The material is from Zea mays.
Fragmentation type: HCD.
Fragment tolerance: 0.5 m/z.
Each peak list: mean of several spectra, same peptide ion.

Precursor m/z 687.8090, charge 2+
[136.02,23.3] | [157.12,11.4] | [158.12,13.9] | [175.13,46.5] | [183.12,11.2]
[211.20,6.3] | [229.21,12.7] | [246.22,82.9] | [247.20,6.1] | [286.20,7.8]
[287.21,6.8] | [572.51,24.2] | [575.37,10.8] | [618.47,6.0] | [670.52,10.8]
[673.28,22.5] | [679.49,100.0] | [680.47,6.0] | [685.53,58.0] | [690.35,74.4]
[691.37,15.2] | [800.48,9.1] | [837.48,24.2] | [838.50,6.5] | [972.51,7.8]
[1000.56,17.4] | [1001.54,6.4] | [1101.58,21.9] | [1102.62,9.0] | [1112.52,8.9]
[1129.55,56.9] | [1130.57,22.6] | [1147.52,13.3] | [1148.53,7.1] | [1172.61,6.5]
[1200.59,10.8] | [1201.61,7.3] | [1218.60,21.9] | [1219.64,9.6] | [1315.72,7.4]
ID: RASMEDFYEAR
Chance of being right: 99%
Theoretical neutral mass: 1373.6034 Da; Intensity explained: 73%; Bonds covered: 8 of 10; Residues the ladder does not order: S3-E5
Fragment assignments: y(2) at 246.22, b(6) at 690.35, y(5) at 685.53, b(9) at 1129.55, y(1) at 175.13, b(7) at 837.48, imm Y at 136.02, b(6)-NH3 at 673.28, y(10) at 1218.60, a(9) at 1101.58, b(8) at 1000.56, b(6) M+1 at 691.37, y(1)-NH3 at 158.12, y(9) at 1147.52, y(2)-NH3 at 229.21, y(1)-H2O at 157.12, b(5) at 575.37, b(10) at 1200.59, y(10) M+1 at 1219.64, y(6) at 800.48, b(9)-NH3 at 1112.52, a(8) at 972.51, y(9) M+1 at 1148.53, a(10) at 1172.61, b(7) M+1 at 838.50, b(8) M+1 at 1001.54, b(2)-NH3 at 211.20